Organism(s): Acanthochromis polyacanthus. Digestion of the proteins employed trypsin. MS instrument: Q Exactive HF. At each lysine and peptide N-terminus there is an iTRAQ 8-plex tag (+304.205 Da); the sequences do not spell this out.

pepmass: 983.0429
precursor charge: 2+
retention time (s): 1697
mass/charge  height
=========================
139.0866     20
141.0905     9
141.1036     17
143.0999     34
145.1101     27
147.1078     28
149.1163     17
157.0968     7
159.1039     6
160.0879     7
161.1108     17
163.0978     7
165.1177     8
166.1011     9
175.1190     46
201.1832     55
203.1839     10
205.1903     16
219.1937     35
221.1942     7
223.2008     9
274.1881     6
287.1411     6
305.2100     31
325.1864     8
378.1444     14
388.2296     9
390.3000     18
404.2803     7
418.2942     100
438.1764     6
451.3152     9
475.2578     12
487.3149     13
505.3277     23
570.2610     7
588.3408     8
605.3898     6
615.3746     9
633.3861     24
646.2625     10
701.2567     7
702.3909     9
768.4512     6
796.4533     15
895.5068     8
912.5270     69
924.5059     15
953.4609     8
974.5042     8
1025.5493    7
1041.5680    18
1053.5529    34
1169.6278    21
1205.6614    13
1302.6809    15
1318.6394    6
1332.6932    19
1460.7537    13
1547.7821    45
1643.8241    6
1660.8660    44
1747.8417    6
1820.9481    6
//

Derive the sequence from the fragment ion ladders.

Charge 2+ and m/z 983.0429 put the neutral mass of the precursor at 1964.071 Da.

y ladder from the C-terminus, baseline water + proton = 19.018:
y1 175.1190: +156.1012 = R
y2 274.1881: +99.0691 = V
y3 388.2296: +114.0415 = N
y4 475.2578: +87.0282 = S
y5 588.3408: +113.0830 = L/I
y6 702.3909: +114.0501 = N
y8 912.5270: +210.1361 = a gap, perhaps L/I + P
y9 1041.5680: +129.0410 = E
y10 1169.6278: +128.0598 = Q
y11 1332.6932: +163.0654 = Y
y12 1460.7537: +128.0605 = Q
y13 1547.7821: +87.0284 = S
From the end of the y ladder to the whole peptide (MH+): 417.30 = L/I with the terminal +304.21

b series | from N-terminus | start H+ (1.007):
b1 418.2942: +417.2869 = L/I with the terminal +304.21
b2 505.3277: +87.0335 = S
b3 633.3861: +128.0584 = Q
b4 796.4533: +163.0672 = Y
b5 924.5059: +128.0526 = Q
b6 1053.5529: +129.0470 = E

What the steps support is LSQYQE{210.1361}NLSNVR; they leave the rest open. L = Leu or Ile.

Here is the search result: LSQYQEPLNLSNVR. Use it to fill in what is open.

PL weighs 210.137, for the gap of 210.1361.
The whole peptide comes to 1964.063 Da, against 1964.071 measured.

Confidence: 99%
Labelled peaks: {"b1": 418.2942, "y8": 912.5270, "y1": 175.1190, "y13": 1547.7821, "b6": 1053.5529, "whole tag": 305.2100, "b3": 633.3861, "b2": 505.3277, "y10": 1169.6278, "y11": 1332.6932, "y9": 1041.5680, "a1": 390.3000, "b5": 924.5059, "b4": 796.4533, "b2-H2O": 487.3149, "y12": 1460.7537, "y4": 475.2578, "y6": 702.3909, "b3-H2O": 615.3746, "y3": 388.2296, "y8-NH3": 895.5068, "y5": 588.3408, "internal-PLN": 325.1864, "y2": 274.1881, "a4": 768.4512, "a3": 605.3898}